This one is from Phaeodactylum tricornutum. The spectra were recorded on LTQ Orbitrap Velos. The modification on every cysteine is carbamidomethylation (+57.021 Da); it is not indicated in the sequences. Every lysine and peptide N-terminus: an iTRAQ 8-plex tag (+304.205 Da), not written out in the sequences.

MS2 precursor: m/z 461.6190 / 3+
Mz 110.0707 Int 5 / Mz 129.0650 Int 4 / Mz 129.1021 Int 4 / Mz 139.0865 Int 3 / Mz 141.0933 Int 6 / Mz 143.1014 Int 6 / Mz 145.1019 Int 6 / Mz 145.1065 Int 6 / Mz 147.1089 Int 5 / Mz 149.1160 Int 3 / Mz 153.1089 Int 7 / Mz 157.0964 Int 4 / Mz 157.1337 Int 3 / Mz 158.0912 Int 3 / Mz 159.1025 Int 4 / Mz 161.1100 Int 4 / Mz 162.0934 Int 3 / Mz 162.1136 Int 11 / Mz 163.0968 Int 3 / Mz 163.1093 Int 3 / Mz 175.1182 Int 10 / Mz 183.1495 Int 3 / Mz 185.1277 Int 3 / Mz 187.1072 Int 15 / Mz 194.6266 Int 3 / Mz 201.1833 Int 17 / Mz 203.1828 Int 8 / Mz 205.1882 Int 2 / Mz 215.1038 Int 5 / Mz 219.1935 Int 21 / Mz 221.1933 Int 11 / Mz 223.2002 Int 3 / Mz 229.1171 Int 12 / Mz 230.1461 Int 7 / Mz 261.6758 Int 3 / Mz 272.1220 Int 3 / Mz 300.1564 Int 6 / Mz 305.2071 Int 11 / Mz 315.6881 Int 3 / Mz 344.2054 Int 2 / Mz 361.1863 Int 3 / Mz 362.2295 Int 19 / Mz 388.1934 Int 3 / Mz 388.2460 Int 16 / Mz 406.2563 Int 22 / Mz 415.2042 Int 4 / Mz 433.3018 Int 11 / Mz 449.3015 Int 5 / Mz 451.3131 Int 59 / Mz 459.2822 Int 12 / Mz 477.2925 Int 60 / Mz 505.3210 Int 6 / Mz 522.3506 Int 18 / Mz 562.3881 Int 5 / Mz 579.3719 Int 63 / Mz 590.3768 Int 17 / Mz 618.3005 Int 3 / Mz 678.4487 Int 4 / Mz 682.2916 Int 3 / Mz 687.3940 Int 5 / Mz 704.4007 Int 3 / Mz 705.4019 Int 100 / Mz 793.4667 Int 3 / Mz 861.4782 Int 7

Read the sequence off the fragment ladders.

Precursor m/z = 461.6190, charge = 3+, neutral mass = 1381.835 Da.

From a start of water plus a proton (19.018), the y ions read from the C-terminal end:
y1 451.3131: +432.2953 = K(+304.21)
y2 522.3506: +71.0375 = A
y3 579.3719: +57.0213 = G
y5 793.4667: +214.0948 = a mass that would fit D + V
Last y ion to whole peptide (MH+): 589.38 = an unread stretch

Series: b; read from: N-terminus; start: a proton (1.007):
b1 406.2563: +405.2490 = T with the terminal +304.21
b2 477.2925: +71.0362 = A
b3 590.3768: +113.0843 = L/I
b4 705.4019: +115.0251 = D

Between the cleavages of b 705.4019 and y 579.3719, by the precursor mass: 99.08 = V

Record: peptide TAIDVGAK, matched; mass 1381.839 Da, calculated. Caveat: nothing in these steps tells L from I.

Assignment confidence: 0.99
Identified fragments: [(451.3131, "y1 +K"), (522.3506, "y2 +A"), (261.6758, "y2 2+"), (579.3719, "y3 +G"), (793.4667, "y5 +DV"), (406.2563, "b1 +T"), (477.2925, "b2 +A"), (590.3768, "b3 +I"), (705.4019, "b4 +D"), (433.3018, "y1-H2O"), (505.3210, "y2-NH3"), (459.2822, "b2-H2O"), (687.3940, "b4-H2O"), (449.3015, "a2"), (129.0650, "int(GA)"), (129.1021, "int(VG-CO)"), (157.0964, "int(VG)"), (157.1337, "int(AI-CO)"), (185.1277, "int(AI)"), (187.1072, "int(DV-CO)"), (215.1038, "int(DV)"), (229.1171, "int(ID)"), (272.1220, "int(DVG)"), (300.1564, "int(AID)"), (305.2071, "whole tag")]